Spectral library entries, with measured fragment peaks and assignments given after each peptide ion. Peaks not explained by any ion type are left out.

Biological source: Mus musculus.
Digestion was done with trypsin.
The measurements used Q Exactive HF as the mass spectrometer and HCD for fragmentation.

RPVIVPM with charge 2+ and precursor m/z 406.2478
150.059  0.026 = y1+
169.134  0.011 = int. PV-CO
197.129  0.014 = int. PV
247.111  1.000 = y2+
346.180  0.015 = y3+
353.230  0.057 = b3+
438.319  0.124 = a4+
449.288  0.014 = b4-NH3+
466.314  0.365 = b4+
537.388  0.730 = a5+
547.373  0.014 = b5-H2O+
565.383  0.735 = b5+
P(correct): 0.90

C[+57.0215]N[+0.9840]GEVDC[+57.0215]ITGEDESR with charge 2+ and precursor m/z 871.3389
175.119  0.122 = y1+
262.151  0.222 = y2+
302.100  0.148 = int. N[+0.9840]GE
316.060  0.154 = b3-NH3+
333.087  0.169 = b3+
391.194  0.186 = y3+
401.167  0.171 = int. N[+0.9840]GEV
444.118  0.167 = b4-H2O+
462.130  0.394 = b4+
506.224  0.196 = y4+
561.197  0.225 = b5+
676.225  0.223 = b6+
692.287  0.589 = y6+
793.332  1.000 = y7+
862.332  0.149 = precursor-H2O++
906.418  0.361 = y8+
1066.452  0.541 = y9+
1181.477  0.827 = y10+
1280.540  0.421 = y11+
1466.599  0.158 = y13+
P(correct): 0.99

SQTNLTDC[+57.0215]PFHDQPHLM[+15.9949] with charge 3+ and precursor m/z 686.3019
166.053  0.106 = y1+
198.088  0.065 = b2-H2O+
199.072  0.145 = b2-NH3+
216.098  1.000 = b2+
279.137  0.190 = y2+
317.145  0.092 = b3+
329.183  0.081 = int. TNL
416.197  0.102 = y3+
513.248  0.309 = y4+
569.259  0.107 = y9++
649.278  0.211 = y10++
674.793  0.074 = y11-CH4SO++
706.788  0.085 = y11++
707.292  0.095 = y11++ iso1
756.333  0.130 = y6+
757.313  0.238 = y12++
757.814  0.286 = y12++ iso1
813.856  0.115 = y13++
870.878  0.096 = y14++
893.392  0.146 = y7+
912.892  0.081 = y15-NH3++
921.401  0.130 = y15++
921.904  0.177 = y15++ iso1
1073.517  0.063 = y9-CH4SO+
1137.515  0.169 = y9+
P(correct): 0.99